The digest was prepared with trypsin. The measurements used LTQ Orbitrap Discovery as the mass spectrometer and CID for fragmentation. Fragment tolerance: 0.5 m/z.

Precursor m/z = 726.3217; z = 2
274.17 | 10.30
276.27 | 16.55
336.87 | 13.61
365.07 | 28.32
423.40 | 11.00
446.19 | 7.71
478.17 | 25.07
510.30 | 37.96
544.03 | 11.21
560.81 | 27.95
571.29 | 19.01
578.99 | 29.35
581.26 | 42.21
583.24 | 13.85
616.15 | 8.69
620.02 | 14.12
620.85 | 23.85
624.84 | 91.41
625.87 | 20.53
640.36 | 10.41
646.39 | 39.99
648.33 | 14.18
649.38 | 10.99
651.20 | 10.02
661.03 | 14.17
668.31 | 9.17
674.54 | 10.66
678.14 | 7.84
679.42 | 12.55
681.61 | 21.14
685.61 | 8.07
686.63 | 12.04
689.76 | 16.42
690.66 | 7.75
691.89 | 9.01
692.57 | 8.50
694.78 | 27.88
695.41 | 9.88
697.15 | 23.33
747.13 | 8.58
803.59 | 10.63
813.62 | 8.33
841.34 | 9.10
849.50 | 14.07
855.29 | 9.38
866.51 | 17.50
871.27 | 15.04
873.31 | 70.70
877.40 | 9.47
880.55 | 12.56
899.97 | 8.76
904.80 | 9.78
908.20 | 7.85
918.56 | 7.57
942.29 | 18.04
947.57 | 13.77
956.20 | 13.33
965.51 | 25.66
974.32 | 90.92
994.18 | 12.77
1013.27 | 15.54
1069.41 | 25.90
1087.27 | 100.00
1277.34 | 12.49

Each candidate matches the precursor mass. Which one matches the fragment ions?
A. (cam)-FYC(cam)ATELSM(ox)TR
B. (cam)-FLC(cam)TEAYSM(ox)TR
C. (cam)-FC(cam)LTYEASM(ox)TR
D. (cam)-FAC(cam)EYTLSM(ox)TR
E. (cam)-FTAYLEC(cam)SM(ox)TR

C; (cam)-FC(cam)LTYEASM(ox)TR. Matched b and y ions stand at 5 for A, 10 for B, 14 for C, 5 for D and 5 for E.

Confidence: 90%
Fragment assignments:
y(2)	276.27
b(2)	365.07
b(3)	478.17
y(4)	510.30
y(5)	581.26
y(7)-H2O	855.29
b(6)	871.27
y(7)	873.31
b(7)	942.29
y(8)	974.32
y(9)-H2O	1069.41
y(9)	1087.27
b(10)	1277.34